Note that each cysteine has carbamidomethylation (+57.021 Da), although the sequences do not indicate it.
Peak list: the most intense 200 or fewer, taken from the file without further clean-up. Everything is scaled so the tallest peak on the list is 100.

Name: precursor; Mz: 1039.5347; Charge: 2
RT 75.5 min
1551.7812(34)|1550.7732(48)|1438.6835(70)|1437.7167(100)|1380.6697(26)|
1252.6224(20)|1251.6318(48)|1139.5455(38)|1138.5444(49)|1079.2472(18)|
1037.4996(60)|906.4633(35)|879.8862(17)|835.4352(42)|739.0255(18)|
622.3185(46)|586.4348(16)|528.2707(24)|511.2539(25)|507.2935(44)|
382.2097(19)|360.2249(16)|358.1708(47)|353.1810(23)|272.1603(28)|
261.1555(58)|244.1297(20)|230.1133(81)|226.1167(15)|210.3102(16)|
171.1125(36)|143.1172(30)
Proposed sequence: AVTQQLGELTMANVDFVNK
P(correct): 0.99
Elemental formula: C90H148N24O30S | Calculated monoisotopic mass: 2077.0514 Da | Precursor error: +1.7 ppm | Share of listed intensity explained: 82% | Cleavages seen: 14 of 18 | Source protein: linoleate 8R-lipoxygenase (ASPBRDRAFT_127895, A0A1L9UH05) | Position in protein: 817-835 | Taxon: Aspergillus brasiliensis
Fragment ions:
- a2, 143.1172
- b2, 171.1125
- internal-TQ, 230.1133
- y2-NH3, 244.1297
- y2, 261.1555
- b3, 272.1603
- internal-TQQ, 358.1708
- y3, 360.2249
- b4-H2O, 382.2097
- y4, 507.2935
- b5-NH3, 511.2539
- b5, 528.2707
- y5, 622.3185
- y7, 835.4352
- y8, 906.4633
- y9, 1037.4996
- y10, 1138.5444
- y10+i, 1139.5455
- y11, 1251.6318
- y12, 1380.6697
- y13, 1437.7167
- y14, 1550.7732
- y14+i, 1551.7812

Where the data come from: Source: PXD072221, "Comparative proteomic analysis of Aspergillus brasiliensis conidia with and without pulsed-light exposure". Species: Aspergillus brasiliensis CBS 101740. Recorded for this sample: strain: CBS 101740; material: conidia; treatment: pulsed light; dose: 1.24 J/cm2. Digestion was done with trypsin. Which instrument? Q Exactive HF.